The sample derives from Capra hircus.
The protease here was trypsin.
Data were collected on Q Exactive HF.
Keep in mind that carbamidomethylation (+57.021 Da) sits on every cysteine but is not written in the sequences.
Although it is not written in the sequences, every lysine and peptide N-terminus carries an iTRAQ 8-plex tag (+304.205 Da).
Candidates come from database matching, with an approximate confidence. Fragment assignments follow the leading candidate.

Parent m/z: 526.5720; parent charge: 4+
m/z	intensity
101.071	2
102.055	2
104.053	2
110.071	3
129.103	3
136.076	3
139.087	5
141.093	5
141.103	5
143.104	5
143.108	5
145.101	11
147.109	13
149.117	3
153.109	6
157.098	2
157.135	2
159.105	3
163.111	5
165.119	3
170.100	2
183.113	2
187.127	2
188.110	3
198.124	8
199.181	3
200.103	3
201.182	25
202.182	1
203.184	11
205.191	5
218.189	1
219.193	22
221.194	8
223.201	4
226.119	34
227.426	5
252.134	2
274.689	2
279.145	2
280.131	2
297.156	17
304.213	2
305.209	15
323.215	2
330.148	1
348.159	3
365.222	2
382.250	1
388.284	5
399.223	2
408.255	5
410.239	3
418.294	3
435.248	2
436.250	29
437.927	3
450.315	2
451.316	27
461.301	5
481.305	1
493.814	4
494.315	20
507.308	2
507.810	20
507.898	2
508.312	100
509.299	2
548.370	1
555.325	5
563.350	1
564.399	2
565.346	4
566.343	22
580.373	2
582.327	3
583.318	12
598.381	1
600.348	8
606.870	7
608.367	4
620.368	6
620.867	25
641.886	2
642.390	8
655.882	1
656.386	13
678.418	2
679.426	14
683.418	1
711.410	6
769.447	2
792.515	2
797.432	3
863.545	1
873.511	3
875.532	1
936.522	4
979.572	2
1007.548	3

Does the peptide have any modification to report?
No modification to report.

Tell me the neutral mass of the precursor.
Evaluating 4 × (m/z − 1.00728) gives 2102.259 Da.

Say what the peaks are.
101.071 Imm-Q
104.053 Imm-M
297.156 int PQA
305.209 whole tag
408.255 a(1)
410.239 int PQAL
436.250 b(1)
451.316 y(1)
508.312 b(3)(2+)
555.325 a(2)
566.343 y(2)
583.318 b(2)
620.867 b(5)(2+)
656.386 b(6)(2+)
679.426 y(3)
792.515 y(4)
863.545 y(5)

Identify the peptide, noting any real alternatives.
MFKPQALLDK (prob. 0.99)

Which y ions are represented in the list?
y1, y2, y3, y4 and y5.

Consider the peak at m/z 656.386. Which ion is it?
The peak at m/z 656.386 is assigned to b(6)(2+), which represents the first 6 residues (MFKPQA), charge 2+.